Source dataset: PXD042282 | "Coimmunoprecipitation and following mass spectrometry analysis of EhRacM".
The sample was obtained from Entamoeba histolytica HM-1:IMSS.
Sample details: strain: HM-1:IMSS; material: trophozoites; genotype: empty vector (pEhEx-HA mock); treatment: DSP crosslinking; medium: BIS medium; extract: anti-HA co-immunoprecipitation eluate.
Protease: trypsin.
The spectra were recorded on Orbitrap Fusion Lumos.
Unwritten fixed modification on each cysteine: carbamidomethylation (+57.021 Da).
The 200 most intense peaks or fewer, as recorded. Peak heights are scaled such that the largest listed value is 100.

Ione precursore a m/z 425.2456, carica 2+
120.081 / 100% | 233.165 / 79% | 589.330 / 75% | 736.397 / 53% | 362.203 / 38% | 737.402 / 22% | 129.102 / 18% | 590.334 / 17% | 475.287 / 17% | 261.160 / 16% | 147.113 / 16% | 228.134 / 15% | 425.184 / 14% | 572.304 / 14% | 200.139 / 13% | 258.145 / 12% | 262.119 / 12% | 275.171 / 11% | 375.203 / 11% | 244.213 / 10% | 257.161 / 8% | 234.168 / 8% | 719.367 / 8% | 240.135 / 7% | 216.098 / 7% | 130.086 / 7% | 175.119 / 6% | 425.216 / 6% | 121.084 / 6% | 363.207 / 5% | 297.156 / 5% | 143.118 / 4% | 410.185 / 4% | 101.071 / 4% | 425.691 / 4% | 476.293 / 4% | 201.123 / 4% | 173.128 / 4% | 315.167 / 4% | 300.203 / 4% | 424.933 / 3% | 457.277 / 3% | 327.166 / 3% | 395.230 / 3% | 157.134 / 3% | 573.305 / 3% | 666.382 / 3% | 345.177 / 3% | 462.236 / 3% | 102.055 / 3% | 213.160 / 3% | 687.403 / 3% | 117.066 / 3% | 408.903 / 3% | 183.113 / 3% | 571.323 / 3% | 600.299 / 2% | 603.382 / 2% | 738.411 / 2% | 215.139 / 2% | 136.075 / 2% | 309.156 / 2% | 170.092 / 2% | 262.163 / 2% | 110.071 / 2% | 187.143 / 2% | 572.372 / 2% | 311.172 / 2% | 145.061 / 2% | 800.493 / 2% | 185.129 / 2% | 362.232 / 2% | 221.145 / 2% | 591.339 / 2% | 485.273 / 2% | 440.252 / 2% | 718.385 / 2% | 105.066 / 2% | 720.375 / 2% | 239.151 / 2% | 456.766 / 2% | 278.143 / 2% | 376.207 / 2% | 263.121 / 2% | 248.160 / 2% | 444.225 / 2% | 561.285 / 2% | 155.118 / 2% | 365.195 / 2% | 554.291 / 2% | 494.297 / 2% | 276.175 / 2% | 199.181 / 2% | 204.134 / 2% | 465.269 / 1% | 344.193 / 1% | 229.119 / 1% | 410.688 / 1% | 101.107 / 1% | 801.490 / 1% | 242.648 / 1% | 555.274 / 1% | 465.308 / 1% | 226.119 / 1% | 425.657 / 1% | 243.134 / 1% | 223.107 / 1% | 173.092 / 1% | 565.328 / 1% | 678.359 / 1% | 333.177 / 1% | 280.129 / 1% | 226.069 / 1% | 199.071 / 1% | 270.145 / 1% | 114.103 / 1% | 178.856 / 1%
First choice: LFNLSQK
Reliability: high, 99%
Runners-up: none
Mods: none | Error: +1.2 ppm | Bonds covered: 6 of 6 | Precursor neutral mass: 848.477 Da | Residues the ladder does not order: none
Peak assignments:
- imm. F, 120.081
- a2+, 233.165
- y5+, 589.330
- y6+, 736.397
- y3+, 362.203
- y6+ isotope, 737.402
- y1-H2O+, 129.102
- y5+ isotope, 590.334
- y4+, 475.287
- b2+, 261.160
- y1+, 147.113
- internal NL, 228.134
- y5-NH3+, 572.304
- internal NL-CO, 200.139
- y2-NH3+, 258.145
- internal FN, 262.119
- y2+, 275.171
- b3+, 375.203
- y2-H2O+, 257.161
- a2+ isotope, 234.168
- y6-NH3+, 719.367
- internal SQ, 216.098
- y1-NH3+, 130.086
- imm. F isotope, 121.084
- y3+ isotope, 363.207
- internal NLS-H2O, 297.156
- imm. Q, 101.071
- y4+ isotope, 476.293
- internal LS, 201.123
- internal LS-CO, 173.128
- internal NLS, 315.167
- y4-H2O+, 457.277
- y5-NH3+ isotope, 573.305
- y3-NH3+, 345.177
- internal FNLS, 462.236
- internal LS-H2O, 183.113
- y5-H2O+, 571.323
- y6+ 2nd isotope, 738.411
- b2+ isotope, 262.163
- y5+ 2nd isotope, 591.339
- y6-H2O+, 718.385
- y6-NH3+ isotope, 720.375
- b3+ isotope, 376.207
- internal FN isotope, 263.121
- y2+ isotope, 276.175
- y3-H2O+, 344.193
- imm. K, 101.107